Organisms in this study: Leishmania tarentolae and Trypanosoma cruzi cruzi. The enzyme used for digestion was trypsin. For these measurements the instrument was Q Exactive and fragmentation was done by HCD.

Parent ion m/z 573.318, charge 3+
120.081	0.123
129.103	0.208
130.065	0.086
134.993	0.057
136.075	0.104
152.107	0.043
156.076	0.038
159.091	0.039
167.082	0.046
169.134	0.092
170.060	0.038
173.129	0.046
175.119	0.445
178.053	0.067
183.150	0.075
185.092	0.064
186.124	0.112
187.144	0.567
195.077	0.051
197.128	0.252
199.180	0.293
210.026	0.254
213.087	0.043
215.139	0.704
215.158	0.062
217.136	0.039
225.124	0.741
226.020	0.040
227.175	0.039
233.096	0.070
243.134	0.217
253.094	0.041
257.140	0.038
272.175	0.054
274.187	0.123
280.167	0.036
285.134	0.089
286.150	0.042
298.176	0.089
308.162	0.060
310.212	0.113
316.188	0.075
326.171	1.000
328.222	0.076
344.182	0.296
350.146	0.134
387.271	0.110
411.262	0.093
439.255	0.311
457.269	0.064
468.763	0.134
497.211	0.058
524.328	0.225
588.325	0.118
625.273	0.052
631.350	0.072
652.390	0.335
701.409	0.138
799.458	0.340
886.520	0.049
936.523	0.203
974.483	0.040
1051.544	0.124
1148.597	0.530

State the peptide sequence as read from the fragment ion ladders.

The uncharged mass of the precursor at m/z 573.318 (3+) is 1716.932 Da.

y ions in order from the C-terminus, measured from water plus a proton (19.018):
y1 175.119: +156.101 = R
y2 274.187: +99.068 = V
y3 387.271: +113.084 = L/I
y4 524.328: +137.057 = H
y5 652.390: +128.062 = Q
y6 799.458: +147.068 = F
y7 936.523: +137.065 = H
y8 1051.544: +115.021 = D
y9 1148.597: +97.053 = P
Last y ion to MH+: 569.34 = an open gap

b ladder (N-terminus first), start = proton (1.007):
b2 243.134: +242.127 = a gap that may be E + L/I, or K + N (this step gives no order)
b3 344.182: +101.048 = T
b4 457.269: +113.087 = L/I

Between the cleavages of b 457.269 and y 1148.597, by the precursor mass: 113.08 = L/I

The steps fix <242.127>TLLPDHFQHLVR, where a mass stands for residues that they leave open. Mass does not tell L from I, so L stands for either.

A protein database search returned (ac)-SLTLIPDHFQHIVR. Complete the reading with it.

(ac)-SL weighs 242.127, for the gap of 242.127.
The peptide's calculated mass is 1716.931 Da.

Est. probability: 99%
Assignments:
  120.081 immonium F
  175.119 y1
  185.092 int PD-CO
  199.180 int LI-CO
  213.087 int PD
  215.139 a2
  225.124 b2-H2O
  227.175 int LI
  243.134 b2
  253.094 int DH
  257.140 int HF-CO
  274.187 y2
  285.134 int HF
  310.212 int LTL-H2O
  316.188 a3
  326.171 b3-H2O
  328.222 int LTL
  344.182 b3
  350.146 int PDH
  387.271 y3
  439.255 b4-H2O
  457.269 b4
  468.763 y7^2
  524.328 y4
  625.273 int PDHFQ
  631.350 y10^2
  652.390 y5
  799.458 y6
  936.523 y7
  1051.544 y8
  1148.597 y9